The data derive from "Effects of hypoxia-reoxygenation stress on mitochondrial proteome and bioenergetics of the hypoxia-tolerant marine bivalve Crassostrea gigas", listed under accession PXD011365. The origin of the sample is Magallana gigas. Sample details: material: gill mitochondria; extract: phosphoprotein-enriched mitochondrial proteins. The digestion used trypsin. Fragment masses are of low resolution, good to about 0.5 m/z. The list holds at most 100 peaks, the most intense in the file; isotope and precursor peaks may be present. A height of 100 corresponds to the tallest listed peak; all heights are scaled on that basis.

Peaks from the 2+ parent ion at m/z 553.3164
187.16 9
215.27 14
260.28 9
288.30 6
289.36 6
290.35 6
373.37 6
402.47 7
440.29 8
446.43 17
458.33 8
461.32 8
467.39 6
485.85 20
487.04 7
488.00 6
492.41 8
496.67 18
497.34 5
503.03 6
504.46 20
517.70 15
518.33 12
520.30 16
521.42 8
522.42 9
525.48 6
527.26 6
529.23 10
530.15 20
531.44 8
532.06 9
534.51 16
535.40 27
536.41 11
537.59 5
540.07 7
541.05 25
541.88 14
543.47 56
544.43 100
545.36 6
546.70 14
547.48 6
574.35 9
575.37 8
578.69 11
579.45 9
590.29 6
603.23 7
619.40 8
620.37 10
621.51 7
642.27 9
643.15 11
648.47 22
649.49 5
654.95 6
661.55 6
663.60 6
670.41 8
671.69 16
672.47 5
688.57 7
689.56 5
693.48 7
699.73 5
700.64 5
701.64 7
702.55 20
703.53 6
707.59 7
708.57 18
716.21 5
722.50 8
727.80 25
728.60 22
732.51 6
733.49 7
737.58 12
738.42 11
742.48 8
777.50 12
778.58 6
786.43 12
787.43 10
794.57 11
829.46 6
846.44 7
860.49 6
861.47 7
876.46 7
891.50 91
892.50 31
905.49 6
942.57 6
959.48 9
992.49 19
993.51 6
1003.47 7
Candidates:
1. ITNEQFLLK (near certain)
Mods: none
Error: +0.3 ppm
Matched intensity: 34%
Backbone bonds with an ion: 8 of 8
Identified fragments: a2 at 187.16, b2 at 215.27, y2 at 260.28, y3 at 373.37, b4-H2O at 440.29, y7++ at 446.43, b4 at 458.33, y4 at 520.30, precursor-H2O++ at 544.43, y5 at 648.47, y5 13C at 649.49, b6 at 733.49, y6 at 777.50, y6 13C at 778.58, b7-NH3 at 829.46, b7 at 846.44, y7 at 891.50, y7 13C at 892.50, b8-NH3 at 942.57, b8 at 959.48, y8 at 992.49, y8 13C at 993.51